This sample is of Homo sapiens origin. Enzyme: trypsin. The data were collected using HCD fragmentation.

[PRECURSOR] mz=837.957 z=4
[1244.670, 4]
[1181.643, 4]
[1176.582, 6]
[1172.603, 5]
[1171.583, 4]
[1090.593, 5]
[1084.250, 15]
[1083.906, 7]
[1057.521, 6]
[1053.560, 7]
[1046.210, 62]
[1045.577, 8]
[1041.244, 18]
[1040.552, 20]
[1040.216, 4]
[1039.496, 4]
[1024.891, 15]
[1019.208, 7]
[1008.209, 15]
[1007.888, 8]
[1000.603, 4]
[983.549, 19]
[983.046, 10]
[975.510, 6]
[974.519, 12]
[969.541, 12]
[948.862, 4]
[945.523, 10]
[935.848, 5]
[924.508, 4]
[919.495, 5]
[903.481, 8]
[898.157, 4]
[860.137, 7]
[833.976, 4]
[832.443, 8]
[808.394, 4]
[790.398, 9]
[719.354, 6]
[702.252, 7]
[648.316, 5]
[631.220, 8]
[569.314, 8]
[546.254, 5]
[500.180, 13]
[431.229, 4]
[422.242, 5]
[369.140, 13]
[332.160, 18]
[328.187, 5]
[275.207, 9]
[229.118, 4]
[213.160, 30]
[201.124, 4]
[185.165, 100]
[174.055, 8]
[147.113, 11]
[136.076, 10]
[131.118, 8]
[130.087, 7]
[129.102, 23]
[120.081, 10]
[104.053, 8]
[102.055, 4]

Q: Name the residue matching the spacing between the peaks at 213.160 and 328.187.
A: The match is aspartate (D): gap 115.027, residue mass 115.027.

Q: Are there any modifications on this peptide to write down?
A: Yes. On the peptide: oxidation on M26.

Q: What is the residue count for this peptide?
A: Residues: 28.

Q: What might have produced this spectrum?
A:
1. VIDDTNITRLQLETEIEALKEELLFM(ox)KK: 99%

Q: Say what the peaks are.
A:
147.113	y1
275.207	y2
422.242	y3
569.314	y4
924.508	y7
1053.560	y8
1181.643	y9
919.495	y15(2+)
1040.552	y17(2+)
860.137	y21(3+)
935.848	y23(3+)
969.541	y24(3+)
1007.888	y25(3+)
1046.210	y26(3+)
1083.906	y27(3+)
213.160	b2
328.187	b3
129.102	y1-18
130.087	y1-17
975.510	y16-17(2+)
185.165	a2
201.124	int. ID-28
229.118	int. ID
102.055	imm. E
104.053	imm. M
120.081	imm. F
1084.250	y27(3+)+i

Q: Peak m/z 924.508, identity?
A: That peak, m/z 924.508, is y7: the last 7 residues (ELLFMKK), charge 1+.

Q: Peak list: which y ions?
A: y1, y2, y3, y4, y7, y8, y9, y15, y17, y21, y23, y24, y25, y26 and y27.

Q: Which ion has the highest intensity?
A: At m/z 185.165 the ion is a2, which denotes the first 2 residues (VI), charge 1+, minus CO.

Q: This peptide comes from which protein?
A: Keratin, type I cytoskeletal 18 (KRT18, P05783), residues 188 to 215.